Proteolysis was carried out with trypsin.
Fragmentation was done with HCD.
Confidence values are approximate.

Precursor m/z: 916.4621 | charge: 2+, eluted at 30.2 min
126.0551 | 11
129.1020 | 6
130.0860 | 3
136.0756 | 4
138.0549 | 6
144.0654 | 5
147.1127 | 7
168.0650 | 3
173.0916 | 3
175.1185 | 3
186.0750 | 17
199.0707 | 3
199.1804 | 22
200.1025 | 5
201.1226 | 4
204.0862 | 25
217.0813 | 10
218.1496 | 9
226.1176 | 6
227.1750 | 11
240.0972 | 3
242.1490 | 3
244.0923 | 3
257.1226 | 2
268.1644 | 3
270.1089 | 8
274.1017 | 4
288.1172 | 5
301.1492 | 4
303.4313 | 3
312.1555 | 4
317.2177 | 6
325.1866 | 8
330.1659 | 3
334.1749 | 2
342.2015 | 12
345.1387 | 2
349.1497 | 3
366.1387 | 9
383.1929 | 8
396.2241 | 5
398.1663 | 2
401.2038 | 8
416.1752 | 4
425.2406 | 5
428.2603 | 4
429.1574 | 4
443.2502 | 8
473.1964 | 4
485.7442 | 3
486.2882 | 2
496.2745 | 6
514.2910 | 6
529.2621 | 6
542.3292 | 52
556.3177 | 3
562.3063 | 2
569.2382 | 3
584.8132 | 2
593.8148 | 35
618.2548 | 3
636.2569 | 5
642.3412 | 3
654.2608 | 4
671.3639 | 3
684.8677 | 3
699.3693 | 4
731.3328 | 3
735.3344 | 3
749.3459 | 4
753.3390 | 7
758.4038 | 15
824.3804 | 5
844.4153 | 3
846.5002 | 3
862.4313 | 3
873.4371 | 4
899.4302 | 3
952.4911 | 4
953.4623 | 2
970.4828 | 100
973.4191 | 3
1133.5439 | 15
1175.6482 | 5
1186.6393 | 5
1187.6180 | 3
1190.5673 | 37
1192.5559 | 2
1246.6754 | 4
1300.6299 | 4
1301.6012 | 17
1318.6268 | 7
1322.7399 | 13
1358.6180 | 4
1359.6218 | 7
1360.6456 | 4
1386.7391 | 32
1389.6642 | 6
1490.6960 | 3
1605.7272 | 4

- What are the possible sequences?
  * LIDTAQGYPDSEPQVAK	very strong, 99%

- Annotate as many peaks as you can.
  129.10	y1-H2O
130.09	y1-NH3
136.08	imm(Y)
147.11	y1
173.09	TA internal
199.07	DT-H2O internal
199.18	a2
200.10	AQ internal
201.12	y2-NH3
217.08	DT internal
218.15	y2
226.12	PQ internal
227.18	b2
257.12	AQG internal
270.11	DTA-H2O internal
288.12	DTA internal
301.15	TAQ internal
312.16	IDT-H2O internal
317.22	y3
325.19	PQV internal
330.17	IDT internal
342.20	b3
349.15	QGY internal
396.22	PQVA internal
401.20	IDTA internal
416.18	DTAQ internal
425.24	b4-H2O
443.25	b4
485.74	y9++
486.29	a5
496.27	b5-H2O
514.29	b5
542.33	y5
642.34	b6
699.37	b7
758.40	y7
844.42	b8-H2O
862.43	b8
873.44	y8
953.46	y9-NH3
970.48	y9
1133.54	y10
1190.57	y11
1301.60	y12-NH3
1318.63	y12
1389.66	y13
1605.73	y15

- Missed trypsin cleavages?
  No.